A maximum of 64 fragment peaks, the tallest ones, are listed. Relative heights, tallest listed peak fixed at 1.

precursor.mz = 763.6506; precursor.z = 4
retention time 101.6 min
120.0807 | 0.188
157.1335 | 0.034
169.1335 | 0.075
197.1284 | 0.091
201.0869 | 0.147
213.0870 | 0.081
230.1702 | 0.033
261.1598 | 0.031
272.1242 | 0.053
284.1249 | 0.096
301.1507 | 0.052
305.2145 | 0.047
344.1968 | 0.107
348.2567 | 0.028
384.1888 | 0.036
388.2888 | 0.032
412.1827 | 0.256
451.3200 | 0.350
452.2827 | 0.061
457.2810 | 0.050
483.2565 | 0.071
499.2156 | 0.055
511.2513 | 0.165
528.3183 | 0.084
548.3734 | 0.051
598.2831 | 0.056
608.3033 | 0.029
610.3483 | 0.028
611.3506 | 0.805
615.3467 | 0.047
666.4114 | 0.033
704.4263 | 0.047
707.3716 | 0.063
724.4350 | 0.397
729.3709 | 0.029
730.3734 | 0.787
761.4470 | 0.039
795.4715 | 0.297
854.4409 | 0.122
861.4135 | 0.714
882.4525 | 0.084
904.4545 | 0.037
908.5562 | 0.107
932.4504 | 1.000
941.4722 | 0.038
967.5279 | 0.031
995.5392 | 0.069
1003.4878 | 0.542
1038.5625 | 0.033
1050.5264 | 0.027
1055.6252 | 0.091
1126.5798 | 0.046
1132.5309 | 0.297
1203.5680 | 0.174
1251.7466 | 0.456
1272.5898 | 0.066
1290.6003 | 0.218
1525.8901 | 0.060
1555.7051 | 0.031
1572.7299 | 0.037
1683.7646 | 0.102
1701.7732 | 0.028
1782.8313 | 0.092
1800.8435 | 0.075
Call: [TMTpro]-FYDMAAEASPDAQVPVFLALC[Carbamidomethyl]K[TMTpro] (99%)
Formula: C127[13C]14H217N27[15N]4O39S2; Monoisotopic mass: 3050.5742 Da; Precursor error: -0.3 ppm; Intensity explained: 87%; Observed mass: 3050.573 Da; Residues the ladder does not order: P10-Q13, P15-V16
Marked peaks:
y1	451.3200
y2	611.3506
y3	724.4350
y4	795.4715
y5	908.5562
y6	1055.6252
y6++	528.3183
y8	1251.7466
b1	452.2827
b2	615.3467
b3	730.3734
b4	861.4135
b5	932.4504
b6	1003.4878
b7	1132.5309
b8	1203.5680
b9	1290.6003
b13	1701.7732
b14	1800.8435
b9-H2O	1272.5898
b12-H2O	1555.7051
b13-H2O	1683.7646
b14-H2O	1782.8313
a5	904.4545
int VP-CO	169.1335
int VP	197.1284
int AE	201.0869
int PD	213.0870
int FL	261.1598
int AAE	272.1242
int PDA	284.1249
int PVF	344.1968
int PDAQ	412.1827
int PVFL	457.2810
int PDAQV	511.2513
int PDAQVP	608.3033
imm. F	120.0807
whole tag	305.2145

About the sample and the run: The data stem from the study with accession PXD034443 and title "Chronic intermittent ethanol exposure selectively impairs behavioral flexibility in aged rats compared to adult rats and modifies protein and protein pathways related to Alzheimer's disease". The material is from Rattus norvegicus. Conditions of this sample: material: hippocampus; time: aged (70 weeks old at start); tmt mix: ethanol gavage and water gavage rats; fraction: 10. Proteins were cut into peptides with trypsin. These spectra were measured on Q Exactive HF.